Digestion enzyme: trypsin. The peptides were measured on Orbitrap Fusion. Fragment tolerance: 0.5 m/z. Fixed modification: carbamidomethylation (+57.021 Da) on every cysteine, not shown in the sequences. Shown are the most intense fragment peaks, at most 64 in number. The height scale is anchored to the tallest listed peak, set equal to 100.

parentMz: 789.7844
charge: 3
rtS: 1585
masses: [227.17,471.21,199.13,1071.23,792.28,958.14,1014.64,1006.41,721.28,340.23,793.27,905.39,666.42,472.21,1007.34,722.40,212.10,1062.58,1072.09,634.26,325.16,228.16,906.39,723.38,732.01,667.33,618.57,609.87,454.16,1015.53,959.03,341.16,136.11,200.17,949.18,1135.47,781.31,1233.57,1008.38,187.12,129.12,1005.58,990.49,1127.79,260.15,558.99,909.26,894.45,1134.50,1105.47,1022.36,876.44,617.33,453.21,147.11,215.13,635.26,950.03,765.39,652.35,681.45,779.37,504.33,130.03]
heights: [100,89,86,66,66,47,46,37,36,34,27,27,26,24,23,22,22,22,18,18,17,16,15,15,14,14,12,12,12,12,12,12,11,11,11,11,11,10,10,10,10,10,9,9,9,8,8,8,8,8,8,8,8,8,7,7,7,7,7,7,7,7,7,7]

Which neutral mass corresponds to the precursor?
Taking the proton mass 1.00728 off the m/z and then multiplying by 3 gives 2366.331 Da.

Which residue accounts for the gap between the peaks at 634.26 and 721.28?
The gap comes to 87.02. The residue that fits is serine (S), residue mass 87.03.

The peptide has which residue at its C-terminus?
That is lysine (K).

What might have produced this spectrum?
{"LLLLGRPLNNEQTIASYPNIK": 0.99}

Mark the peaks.
136.11 → imm. Y
147.11 → y1
199.13 → a2
227.17 → b2
260.15 → y2
340.23 → b3
454.16 → y4-NH3
471.21 → y4
472.21 → y4 isotope
634.26 → y5
635.26 → y5 isotope
666.42 → b6
667.33 → b6 isotope
681.45 → b12++
721.28 → y6
722.40 → y6 isotope
732.01 → b13++
779.37 → b14-H2O++
792.28 → y7
793.27 → y7 isotope
876.44 → b8
905.39 → y8
906.39 → y8 isotope
949.18 → b17++
958.14 → y17++
990.49 → b9
1005.58 → y18-H2O++
1006.41 → y9
1007.34 → y9 isotope
1014.64 → y18++
1071.23 → y19++
1127.79 → y20++
1134.50 → y10
1233.57 → b11